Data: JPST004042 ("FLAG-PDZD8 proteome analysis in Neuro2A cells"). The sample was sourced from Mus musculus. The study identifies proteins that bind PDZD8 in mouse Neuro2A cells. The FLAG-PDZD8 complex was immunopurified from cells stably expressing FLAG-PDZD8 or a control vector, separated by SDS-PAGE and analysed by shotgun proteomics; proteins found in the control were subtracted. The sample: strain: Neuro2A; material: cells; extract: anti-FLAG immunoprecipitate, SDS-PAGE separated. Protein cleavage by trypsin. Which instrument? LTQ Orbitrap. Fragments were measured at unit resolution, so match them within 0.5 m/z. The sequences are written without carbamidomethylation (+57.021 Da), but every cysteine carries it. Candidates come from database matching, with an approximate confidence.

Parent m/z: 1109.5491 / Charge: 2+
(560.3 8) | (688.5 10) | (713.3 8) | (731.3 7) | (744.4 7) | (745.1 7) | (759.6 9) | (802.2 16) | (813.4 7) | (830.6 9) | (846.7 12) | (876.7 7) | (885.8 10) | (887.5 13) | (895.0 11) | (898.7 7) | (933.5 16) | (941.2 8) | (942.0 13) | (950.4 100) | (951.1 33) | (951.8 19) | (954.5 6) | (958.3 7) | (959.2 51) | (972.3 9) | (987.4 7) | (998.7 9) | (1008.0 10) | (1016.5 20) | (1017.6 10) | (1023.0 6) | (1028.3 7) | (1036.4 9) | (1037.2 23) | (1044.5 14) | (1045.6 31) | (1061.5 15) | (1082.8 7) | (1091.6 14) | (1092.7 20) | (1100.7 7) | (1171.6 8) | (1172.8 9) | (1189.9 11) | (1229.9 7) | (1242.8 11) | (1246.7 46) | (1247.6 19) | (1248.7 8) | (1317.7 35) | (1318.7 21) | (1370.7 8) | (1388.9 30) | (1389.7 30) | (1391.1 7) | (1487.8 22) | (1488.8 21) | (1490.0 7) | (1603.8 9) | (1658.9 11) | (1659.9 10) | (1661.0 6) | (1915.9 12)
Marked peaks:
- y5, 560.3
- y6 +K, 688.5
- y7 +A, 759.6
- y9 +SS, 933.5
- y10 +Q, 1061.5
- y12 +GK, 1246.7
- y13 +A, 1317.7
- y14 +A, 1388.9
- y15 +V, 1487.8
- y15^2+, 744.4
- y18^2+ +GED, 895.0
- y19^2+ +Q, 959.2
- y20^2+ +D, 1016.5
- b7, 731.3
- b10 +VAA, 972.3
- b17, 1658.9
- b19 +QE, 1915.9
- y10-NH3, 1044.5
- y11-H2O, 1171.6
- y14-H2O, 1370.7
- b7-H2O, 713.3
- b8-NH3, 813.4
- b10-H2O, 954.5
- y16^2+ or a8, 802.2
- prec-H2O^2+, 1100.7
- y12 M+1, 1247.6
- y13 M+1, 1318.7
- y14 M+1, 1389.7
- y15 M+1, 1488.8
- b17 M+1, 1659.9
Best match: SVDQGEDVAAGKQSSAKQEGVK
Posterior probability: 0.99
Other contenders: none found
Mods: none
Formula: C90H152N28O37
Monoisotopic mass: 2217.0873 Da
Protein match: PDZ domain-containing protein 8 (Pdzd8, B9EJ80)
Precursor neutral mass: 2217.084 Da